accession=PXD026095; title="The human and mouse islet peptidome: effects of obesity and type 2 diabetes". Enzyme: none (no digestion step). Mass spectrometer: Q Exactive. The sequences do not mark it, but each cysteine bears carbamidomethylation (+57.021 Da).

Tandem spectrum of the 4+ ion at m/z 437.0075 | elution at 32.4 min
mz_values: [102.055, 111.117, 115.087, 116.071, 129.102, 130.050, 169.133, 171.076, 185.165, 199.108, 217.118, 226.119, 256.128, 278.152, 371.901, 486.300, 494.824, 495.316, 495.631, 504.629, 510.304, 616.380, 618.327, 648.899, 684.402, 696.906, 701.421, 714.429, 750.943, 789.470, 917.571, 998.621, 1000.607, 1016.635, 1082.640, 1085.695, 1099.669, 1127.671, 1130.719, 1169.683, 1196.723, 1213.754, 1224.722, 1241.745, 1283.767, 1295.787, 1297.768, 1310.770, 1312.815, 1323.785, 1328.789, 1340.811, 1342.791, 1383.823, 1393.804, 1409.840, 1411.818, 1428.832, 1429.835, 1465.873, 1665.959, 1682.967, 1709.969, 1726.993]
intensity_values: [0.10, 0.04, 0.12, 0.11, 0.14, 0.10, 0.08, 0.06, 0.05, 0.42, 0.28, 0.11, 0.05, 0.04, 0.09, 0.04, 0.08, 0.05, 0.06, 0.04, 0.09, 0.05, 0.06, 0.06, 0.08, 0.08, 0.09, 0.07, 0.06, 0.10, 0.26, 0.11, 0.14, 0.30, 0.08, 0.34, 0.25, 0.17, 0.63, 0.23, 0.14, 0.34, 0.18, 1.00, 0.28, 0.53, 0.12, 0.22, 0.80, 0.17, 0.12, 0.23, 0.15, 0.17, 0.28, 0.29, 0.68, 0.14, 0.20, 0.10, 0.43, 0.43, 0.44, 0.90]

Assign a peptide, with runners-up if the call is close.
IVRYTRKVPQVSTPT - 0.99

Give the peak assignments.
- 217.118: y(2)+
- 789.470: b(6)+
- 917.571: b(7)+
- 1016.635: b(8)+
- 371.901: b(9)+++
- 1241.745: b(10)+
- 1340.811: b(11)+
- 714.429: b(12)++
- 510.304: b(13)+++
- 102.055: y(1)-H2O+
- 199.108: y(2)-H2O+
- 998.621: b(8)-H2O+
- 1224.722: b(10)-NH3+
- 1323.785: b(11)-NH3+
- 1409.840: b(12)-H2O+
- 185.165: a(2)+
- 1213.754: a(10)+
- 1312.815: a(11)+

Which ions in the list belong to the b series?
b6, b7, b8, b9, b10, b11, b12 and b13.

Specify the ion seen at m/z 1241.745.
What appears at m/z 1241.745 is b(10)+, namely the first 10 residues (IVRYTRKVPQ), charge 1+.

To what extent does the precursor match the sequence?
The mass error is +0.8 ppm, as the calculated m/z is 437.0072.

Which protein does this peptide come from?
Albumin (ALB, P02769, Bos taurus), residues 431 to 445.